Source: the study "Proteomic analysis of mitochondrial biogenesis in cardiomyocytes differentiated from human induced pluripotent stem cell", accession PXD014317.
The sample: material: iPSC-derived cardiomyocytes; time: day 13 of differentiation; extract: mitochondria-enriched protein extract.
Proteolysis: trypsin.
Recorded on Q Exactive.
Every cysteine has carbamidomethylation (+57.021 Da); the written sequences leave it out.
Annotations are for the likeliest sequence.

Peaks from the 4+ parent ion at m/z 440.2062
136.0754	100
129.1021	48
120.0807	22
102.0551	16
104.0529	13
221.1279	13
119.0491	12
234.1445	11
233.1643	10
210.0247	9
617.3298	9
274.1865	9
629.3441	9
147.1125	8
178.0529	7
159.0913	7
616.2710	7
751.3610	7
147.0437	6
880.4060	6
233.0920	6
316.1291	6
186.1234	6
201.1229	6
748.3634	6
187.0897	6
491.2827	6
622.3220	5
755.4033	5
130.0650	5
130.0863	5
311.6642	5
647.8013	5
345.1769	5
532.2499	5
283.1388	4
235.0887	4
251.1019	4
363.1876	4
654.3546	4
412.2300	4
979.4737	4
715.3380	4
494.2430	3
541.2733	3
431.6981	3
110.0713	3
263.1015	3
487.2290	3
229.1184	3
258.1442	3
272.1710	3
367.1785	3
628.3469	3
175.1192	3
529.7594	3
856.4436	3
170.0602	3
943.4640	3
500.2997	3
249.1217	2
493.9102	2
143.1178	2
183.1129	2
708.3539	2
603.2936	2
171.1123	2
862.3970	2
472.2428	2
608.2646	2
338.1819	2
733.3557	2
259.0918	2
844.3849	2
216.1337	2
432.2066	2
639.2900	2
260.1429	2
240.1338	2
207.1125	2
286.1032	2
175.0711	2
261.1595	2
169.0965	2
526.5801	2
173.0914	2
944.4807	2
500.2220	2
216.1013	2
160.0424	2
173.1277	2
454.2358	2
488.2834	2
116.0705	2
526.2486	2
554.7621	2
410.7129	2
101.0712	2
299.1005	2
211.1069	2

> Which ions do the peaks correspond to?
147.1125 -> y1+ +K, 234.1445 -> y2+ +S, 363.1876 -> y3+ +E, 491.2827 -> y4+ +K, 622.3220 -> y5+ +M, 311.6642 -> y5++, 751.3610 -> y6+ +E, 880.4060 -> y7+ +E, 979.4737 -> y8+ +V, 554.7621 -> y9++ +E, 647.8013 -> y10++ +W, 432.2066 -> y10+++, 493.9102 -> y12+++ +GK, 532.2499 -> y13+++ +D, 129.1021 -> y1-H2O+, 130.0863 -> y1-NH3+, 216.1337 -> y2-H2O+, 345.1769 -> y3-H2O+, 173.0914 -> y3-H2O++, 733.3557 -> y6-H2O+, 367.1785 -> y6-H2O++, 862.3970 -> y7-H2O+, 431.6981 -> y7-H2O++, 639.2900 -> y10-NH3++, 251.1019 -> a2+, 487.2290 -> int DGKW, 102.0551 -> E immonium, 104.0529 -> M immonium, 136.0754 -> Y immonium, 159.0913 -> W immonium, 494.2430 -> y12+++ 13C

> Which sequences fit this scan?
YDGKWEVEEMKESK [confident]

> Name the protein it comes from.
Calnexin (CANX, P27824, Homo sapiens), residues 100 to 113.

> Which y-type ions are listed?
y1, y2, y3, y4, y5, y6, y7, y8, y9, y10, y12 and y13.

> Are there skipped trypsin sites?
Yes, 2; the enzyme did not cut after K4 and K11.